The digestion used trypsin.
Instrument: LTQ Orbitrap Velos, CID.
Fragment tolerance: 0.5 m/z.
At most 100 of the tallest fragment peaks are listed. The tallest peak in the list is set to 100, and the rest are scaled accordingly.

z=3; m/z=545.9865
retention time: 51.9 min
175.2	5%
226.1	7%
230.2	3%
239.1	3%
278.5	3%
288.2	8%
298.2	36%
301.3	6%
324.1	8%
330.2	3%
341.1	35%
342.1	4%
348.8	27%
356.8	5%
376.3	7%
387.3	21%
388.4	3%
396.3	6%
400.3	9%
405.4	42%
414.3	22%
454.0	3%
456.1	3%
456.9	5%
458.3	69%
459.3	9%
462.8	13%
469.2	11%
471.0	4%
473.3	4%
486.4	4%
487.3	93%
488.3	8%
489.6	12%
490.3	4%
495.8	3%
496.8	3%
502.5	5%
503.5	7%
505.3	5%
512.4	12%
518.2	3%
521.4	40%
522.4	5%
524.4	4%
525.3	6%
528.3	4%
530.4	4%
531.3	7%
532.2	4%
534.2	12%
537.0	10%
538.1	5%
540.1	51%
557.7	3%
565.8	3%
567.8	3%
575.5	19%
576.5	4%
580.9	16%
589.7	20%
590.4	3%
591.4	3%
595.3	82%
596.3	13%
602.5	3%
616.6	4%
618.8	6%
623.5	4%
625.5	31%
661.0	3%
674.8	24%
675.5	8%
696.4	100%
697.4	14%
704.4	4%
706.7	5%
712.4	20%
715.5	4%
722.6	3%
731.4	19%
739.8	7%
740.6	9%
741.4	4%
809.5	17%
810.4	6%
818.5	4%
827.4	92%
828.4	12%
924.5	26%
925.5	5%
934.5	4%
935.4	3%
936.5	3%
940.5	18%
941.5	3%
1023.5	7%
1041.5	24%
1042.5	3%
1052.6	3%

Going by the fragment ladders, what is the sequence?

From precursor m/z 545.9865 and charge 3+, the neutral mass comes to 1634.938 Da.

y-ion series, C-terminus onward, starting at 19.018 (water plus a proton):
y1 175.2: +156.2 = R
y2 288.2: +113.0 = L/I
y3 387.3: +99.1 = V
y4 458.3: +71.0 = A
y5 595.3: +137.0 = H
y6 696.4: +101.1 = T
y7 809.5: +113.1 = L/I
y8 924.5: +115.0 = D
y9 1052.6: +128.1 = Q
From the last y ion to the intact peptide (MH+): 583.3 = a stretch of undetermined residues

b ions: N-terminus first, starting mass one proton (1.007):
b2 400.3: +399.3 = tentatively A + V, or G + L/I, after taking off the terminal +229.16, order unknown
b3 487.3: +87.0 = S
b5 712.4: +225.1 = tentatively P + Q, order unknown
b6 827.4: +115.0 = D
b7 940.5: +113.1 = L/I
b8 1041.5: +101.0 = T

Given the precursor mass, the b ion at 487.3 and the y ion at 1052.6 break bonds that are 97.1 apart: P

Reading, N- to C-terminus: [399.3 Da]SPQDLTHAVLR (unresolved stretches are given as masses). Read L as L or I.

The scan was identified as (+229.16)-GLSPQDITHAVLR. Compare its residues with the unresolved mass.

(+229.16)-GL weighs 399.268, for the gap of 399.3.
The peptide's calculated mass is 1634.931 Da.

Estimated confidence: 99%
Matched peaks:
mz,ion
175.2,y(1)+
288.2,y(2)+
387.3,y(3)+
458.3,y(4)+
595.3,y(5)+
298.2,y(5)++
696.4,y(6)+
348.8,y(6)++
809.5,y(7)+
405.4,y(7)++
924.5,y(8)+
462.8,y(8)++
1052.6,y(9)+
575.5,y(10)++
675.5,y(12)++
400.3,b(2)+
487.3,b(3)+
712.4,b(5)+
827.4,b(6)+
414.3,b(6)++
940.5,b(7)+
1041.5,b(8)+
521.4,b(8)++
589.7,b(9)++
625.5,b(10)++
674.8,b(11)++
731.4,b(12)++
469.2,b(3)-H2O+
1023.5,b(8)-H2O+
512.4,b(8)-H2O++
580.9,b(9)-H2O++
540.1,precursor-H2O+++
388.4,y(3)+ isotope
488.3,b(3)+ isotope
596.3,y(5)+ isotope
697.4,y(6)+ isotope
828.4,b(6)+ isotope
925.5,y(8)+ isotope
941.5,b(7)+ isotope
1042.5,b(8)+ isotope